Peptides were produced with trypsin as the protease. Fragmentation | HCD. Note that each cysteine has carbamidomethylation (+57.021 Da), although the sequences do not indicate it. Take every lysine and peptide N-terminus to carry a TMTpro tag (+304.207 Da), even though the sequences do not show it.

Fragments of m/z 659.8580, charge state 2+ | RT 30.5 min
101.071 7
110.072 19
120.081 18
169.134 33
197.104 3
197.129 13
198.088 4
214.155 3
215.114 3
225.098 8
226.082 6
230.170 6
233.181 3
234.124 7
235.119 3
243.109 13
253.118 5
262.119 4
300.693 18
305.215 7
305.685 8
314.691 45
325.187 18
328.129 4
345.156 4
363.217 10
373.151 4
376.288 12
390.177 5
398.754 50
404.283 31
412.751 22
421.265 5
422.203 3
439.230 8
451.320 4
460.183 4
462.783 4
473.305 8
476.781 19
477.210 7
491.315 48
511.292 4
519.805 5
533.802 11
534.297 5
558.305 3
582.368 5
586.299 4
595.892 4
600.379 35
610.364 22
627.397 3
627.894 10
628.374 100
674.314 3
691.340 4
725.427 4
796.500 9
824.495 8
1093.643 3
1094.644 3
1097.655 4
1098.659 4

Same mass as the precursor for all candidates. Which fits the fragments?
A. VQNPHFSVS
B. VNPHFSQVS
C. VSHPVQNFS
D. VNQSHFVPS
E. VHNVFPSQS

Selected: C, VSHPVQNFS. Matched b and y ions stand at 1 for A, 1 for B, 11 for C, 2 for D and 1 for E.

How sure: firm, 98%
Explained peaks:
immonium Q: 101.07
immonium H: 110.07
immonium F: 120.08
int. PV-CO: 169.13
int. SH-CO: 197.10
int. PV: 197.13
int. QN-CO: 215.11
int. SH: 225.10
int. NF-CO: 234.12
int. HP: 235.12
int. QN: 243.11
y2: 253.12
int. NF: 262.12
cleaved tag: 305.22
int. PVQ: 325.19
b4^2+: 363.22
a1: 376.29
int. QNF: 390.18
b1: 404.28
b5^2+: 412.75
int. PVQN: 439.23
b2-H2O: 473.31
b6^2+: 476.78
y4-H2O: 477.21
b2: 491.32
b7^2+: 533.80
int. PVQNF: 586.30
a3: 600.38
b3-H2O: 610.36
b3: 628.37
y6-NH3: 674.31
y6: 691.34
b4: 725.43
a5: 796.50
b5: 824.50